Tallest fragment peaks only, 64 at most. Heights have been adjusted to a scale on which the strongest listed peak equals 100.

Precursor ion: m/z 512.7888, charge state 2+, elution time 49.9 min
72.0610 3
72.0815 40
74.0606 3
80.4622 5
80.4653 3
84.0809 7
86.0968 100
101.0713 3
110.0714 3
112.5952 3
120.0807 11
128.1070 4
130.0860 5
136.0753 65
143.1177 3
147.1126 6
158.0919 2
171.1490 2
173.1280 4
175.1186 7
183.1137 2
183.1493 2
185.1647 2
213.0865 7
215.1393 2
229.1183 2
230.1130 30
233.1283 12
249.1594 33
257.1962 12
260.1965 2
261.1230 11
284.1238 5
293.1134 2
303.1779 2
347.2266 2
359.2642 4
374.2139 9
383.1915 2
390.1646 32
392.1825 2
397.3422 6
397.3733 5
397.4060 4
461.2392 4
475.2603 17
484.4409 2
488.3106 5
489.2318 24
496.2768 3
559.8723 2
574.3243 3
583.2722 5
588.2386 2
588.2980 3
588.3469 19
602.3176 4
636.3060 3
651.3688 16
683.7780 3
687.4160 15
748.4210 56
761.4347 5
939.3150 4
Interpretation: IYPYEVLK (prob. 99%)
PTMs: none
Calculated monoisotopic mass: 1023.5641 Da
Share of listed intensity explained: 65%
Bond coverage: 6 of 7
Precursor neutral mass: 1023.563 Da
Order not shown by the fragments: I1-Y2
Ions assigned:
  72.08 V immonium
  84.08 K-NH3 immonium
  86.10 L/I immonium
  130.09 y1-NH3+
  136.08 Y immonium
  147.11 y1+
  229.12 internal EV
  233.13 internal YP-CO
  249.16 a2+
  260.20 y2+
  261.12 internal YP
  293.11 internal YE
  359.26 y3+
  390.16 internal PYE
  392.18 internal YEV
  488.31 y4+
  489.23 internal PYEV
  602.32 internal PYEVL
  651.37 y5+
  748.42 y6+
Likely interfering peptide: YSANSDIVVITAGAR, charge 3, m/z 512.94; its peaks: y1+ 175.12, y3+ 303.18, y4+ 374.21, y5+ 475.26, y6+ 588.35, y7+ 687.42

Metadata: Sample species: Schistosoma mansoni. The sample: material: esophageal fragment of adult worm; time: adult, 45 days after mouse infection. Digest: trypsin. Mass spectrometer: Q Exactive HF.